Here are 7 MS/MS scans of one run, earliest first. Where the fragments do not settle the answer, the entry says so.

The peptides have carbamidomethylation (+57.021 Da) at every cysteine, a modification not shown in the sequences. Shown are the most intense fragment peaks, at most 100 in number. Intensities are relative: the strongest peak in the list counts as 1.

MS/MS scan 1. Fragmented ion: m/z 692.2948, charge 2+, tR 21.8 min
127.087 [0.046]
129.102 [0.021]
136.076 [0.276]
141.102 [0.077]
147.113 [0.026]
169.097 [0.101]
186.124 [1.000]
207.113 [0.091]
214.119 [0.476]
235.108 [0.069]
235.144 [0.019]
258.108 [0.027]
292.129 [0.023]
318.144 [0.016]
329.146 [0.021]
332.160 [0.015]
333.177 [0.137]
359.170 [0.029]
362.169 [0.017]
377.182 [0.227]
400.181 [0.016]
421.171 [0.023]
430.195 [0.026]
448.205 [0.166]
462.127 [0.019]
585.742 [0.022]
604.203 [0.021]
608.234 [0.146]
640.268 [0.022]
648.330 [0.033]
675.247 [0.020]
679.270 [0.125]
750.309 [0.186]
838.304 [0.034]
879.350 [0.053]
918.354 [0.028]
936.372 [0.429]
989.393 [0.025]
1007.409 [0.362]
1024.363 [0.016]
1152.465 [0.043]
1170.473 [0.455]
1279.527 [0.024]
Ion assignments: nothing assigned
Best candidate: none found

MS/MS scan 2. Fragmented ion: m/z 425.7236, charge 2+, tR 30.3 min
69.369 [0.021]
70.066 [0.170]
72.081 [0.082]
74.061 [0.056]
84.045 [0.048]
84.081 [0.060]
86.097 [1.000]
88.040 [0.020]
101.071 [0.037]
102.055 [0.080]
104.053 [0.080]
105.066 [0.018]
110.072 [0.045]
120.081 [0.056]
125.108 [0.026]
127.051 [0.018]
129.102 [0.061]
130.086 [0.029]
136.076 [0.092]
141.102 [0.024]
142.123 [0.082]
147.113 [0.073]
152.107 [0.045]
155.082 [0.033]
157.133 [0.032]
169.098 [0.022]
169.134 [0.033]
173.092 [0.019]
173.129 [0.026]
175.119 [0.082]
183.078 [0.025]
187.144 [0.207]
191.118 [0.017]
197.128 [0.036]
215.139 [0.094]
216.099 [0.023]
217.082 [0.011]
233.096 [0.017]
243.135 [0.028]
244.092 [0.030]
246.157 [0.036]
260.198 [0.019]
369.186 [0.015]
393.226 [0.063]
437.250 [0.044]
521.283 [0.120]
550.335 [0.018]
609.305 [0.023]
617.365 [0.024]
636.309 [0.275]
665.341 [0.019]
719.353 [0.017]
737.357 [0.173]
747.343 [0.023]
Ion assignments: 86.097 -> imm(L/I), 136.076 -> imm(Y), 72.081 -> imm(V), 175.119 -> y1, 84.045 -> imm(Q-NH3), 437.250 -> y3, 101.071 -> imm(Q), 88.040 -> imm(D), 550.335 -> y4
Best candidate: GDQLYVR (doubtful)

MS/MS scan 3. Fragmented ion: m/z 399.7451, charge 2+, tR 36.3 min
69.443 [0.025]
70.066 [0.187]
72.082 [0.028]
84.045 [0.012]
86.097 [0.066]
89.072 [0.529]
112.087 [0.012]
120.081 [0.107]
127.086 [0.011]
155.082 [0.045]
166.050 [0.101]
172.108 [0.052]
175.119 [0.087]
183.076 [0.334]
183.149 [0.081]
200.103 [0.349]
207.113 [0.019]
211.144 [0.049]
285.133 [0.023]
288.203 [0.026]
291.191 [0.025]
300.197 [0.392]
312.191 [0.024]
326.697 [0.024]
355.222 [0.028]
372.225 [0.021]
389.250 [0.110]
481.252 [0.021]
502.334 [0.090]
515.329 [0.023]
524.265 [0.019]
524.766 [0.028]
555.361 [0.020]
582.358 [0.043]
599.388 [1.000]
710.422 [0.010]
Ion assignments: nothing assigned
Best candidate: no confident match

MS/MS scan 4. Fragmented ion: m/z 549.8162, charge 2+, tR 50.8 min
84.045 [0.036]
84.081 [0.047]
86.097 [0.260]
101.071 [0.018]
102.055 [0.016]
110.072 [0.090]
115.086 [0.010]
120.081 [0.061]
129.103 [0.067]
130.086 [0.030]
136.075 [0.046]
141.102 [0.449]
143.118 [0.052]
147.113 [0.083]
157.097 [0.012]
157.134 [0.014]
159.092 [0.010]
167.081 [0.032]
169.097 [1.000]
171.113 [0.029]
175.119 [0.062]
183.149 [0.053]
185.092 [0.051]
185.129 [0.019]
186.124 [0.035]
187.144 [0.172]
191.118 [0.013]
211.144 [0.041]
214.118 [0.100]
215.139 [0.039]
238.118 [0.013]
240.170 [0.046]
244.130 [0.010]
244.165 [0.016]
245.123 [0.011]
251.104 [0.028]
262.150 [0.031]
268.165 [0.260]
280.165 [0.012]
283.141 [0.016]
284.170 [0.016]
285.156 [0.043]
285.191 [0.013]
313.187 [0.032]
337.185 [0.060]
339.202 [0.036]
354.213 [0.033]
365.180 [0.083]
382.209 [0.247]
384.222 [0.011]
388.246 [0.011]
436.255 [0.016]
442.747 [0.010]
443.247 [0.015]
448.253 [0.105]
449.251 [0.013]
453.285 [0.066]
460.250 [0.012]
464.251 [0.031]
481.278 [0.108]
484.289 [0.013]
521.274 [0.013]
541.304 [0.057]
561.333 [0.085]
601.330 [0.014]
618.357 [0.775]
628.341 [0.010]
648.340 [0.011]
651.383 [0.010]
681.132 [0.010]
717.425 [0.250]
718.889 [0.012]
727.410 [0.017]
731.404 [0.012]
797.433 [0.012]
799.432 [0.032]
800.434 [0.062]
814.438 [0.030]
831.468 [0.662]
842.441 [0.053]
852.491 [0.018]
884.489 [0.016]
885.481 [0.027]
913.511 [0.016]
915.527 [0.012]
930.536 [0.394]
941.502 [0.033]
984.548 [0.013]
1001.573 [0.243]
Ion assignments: nothing assigned
Best candidate: unknown

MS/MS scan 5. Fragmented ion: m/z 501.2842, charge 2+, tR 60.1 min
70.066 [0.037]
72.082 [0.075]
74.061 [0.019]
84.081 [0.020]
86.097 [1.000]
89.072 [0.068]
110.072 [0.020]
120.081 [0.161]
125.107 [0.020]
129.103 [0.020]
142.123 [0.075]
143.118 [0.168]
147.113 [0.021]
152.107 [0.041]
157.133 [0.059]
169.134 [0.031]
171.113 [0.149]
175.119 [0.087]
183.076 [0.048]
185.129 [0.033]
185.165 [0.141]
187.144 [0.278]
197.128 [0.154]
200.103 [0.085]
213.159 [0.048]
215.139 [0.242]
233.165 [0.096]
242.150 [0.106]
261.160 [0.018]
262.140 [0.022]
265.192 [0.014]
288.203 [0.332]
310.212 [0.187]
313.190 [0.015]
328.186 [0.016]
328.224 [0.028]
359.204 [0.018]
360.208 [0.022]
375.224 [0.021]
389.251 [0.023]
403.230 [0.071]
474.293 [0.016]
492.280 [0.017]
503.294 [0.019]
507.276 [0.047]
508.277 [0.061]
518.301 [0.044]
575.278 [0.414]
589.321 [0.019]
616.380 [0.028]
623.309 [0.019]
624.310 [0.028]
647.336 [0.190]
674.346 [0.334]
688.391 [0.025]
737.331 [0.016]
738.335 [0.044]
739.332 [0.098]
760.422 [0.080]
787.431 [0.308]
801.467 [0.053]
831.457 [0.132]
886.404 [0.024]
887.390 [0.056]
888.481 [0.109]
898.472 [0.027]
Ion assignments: 86.097 -> imm(L/I), 575.278 -> y5, 674.346 -> y6, 288.203 -> y2, 787.431 -> y7, 187.144 -> a2, 215.139 -> b2, 310.212 -> b3-H2O, 197.128 -> b2-H2O, 185.165 -> int. LV-CO, 888.481 -> y8, 175.119 -> y1, 72.082 -> imm(V), 403.230 -> y3, 213.159 -> int. LV, 328.224 -> b3, 74.061 -> imm(T), 492.280 -> p-H2O^2
Best candidate: LTLVGDDLR (fairly confident)
Modified residues: none; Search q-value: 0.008
Looks chimeric with: GLAIEEITR/2 at m/z 501.28, with 171.113 -> b2, 242.150 -> b3, 389.251 -> y3, 647.336 -> y5, 760.422 -> y6, 831.457 -> y7

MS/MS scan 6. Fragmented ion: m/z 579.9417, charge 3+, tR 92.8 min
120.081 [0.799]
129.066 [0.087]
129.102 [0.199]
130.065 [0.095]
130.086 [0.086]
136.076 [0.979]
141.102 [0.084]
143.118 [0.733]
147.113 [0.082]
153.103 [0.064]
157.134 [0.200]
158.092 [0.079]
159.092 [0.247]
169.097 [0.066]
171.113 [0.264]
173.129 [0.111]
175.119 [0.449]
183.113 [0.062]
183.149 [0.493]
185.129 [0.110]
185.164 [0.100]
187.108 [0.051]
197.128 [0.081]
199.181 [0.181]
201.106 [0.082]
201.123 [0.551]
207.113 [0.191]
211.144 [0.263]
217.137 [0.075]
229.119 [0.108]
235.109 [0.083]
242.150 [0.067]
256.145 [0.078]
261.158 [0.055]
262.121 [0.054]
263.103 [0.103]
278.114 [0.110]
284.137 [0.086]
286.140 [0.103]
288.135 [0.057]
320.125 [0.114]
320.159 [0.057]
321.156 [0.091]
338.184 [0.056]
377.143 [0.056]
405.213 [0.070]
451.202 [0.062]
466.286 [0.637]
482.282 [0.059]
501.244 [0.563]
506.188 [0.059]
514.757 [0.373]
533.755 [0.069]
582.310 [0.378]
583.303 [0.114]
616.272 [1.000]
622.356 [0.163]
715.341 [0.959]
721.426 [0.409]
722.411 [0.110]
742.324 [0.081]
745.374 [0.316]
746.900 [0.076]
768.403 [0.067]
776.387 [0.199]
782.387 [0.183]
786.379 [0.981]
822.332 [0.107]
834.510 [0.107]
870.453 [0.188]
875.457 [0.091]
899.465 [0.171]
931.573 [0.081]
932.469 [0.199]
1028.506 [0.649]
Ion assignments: nothing assigned
Best candidate: no confident match

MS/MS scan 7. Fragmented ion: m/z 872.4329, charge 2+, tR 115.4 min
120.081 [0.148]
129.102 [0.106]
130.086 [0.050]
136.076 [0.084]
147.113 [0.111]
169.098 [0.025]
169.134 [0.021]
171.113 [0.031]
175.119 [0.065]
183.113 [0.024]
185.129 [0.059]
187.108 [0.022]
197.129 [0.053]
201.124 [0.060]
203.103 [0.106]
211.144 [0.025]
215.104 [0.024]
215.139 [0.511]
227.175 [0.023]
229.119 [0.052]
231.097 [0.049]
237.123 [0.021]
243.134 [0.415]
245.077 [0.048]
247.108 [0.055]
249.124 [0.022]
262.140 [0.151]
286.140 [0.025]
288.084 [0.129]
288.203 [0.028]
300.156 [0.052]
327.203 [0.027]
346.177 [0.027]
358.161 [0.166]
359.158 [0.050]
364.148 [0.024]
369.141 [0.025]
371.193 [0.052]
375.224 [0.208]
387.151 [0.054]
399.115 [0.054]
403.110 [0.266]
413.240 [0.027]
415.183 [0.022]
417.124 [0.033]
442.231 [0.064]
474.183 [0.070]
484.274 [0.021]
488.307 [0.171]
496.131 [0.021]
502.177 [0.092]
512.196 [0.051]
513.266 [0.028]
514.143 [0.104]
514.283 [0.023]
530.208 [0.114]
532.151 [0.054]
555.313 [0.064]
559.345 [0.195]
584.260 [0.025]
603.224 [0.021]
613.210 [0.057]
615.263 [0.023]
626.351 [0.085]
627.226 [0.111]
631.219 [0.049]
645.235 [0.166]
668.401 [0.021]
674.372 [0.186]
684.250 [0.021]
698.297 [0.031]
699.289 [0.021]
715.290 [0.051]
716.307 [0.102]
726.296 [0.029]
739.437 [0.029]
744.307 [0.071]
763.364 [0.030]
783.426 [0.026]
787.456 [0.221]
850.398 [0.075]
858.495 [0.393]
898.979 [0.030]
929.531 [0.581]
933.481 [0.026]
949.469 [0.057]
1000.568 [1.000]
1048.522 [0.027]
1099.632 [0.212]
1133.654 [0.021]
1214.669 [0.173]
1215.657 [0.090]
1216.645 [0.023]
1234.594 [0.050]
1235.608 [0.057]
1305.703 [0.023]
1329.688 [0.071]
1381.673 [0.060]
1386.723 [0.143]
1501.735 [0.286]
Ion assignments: nothing assigned
Best candidate: not identified

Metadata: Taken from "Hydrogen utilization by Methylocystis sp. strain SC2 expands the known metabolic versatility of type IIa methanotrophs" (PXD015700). Organism of origin: Methylocystis hydrogenophila. Conditions of this sample: strain: SC2; material: cells. The sample was digested using trypsin. Note that the instrument was Q Exactive.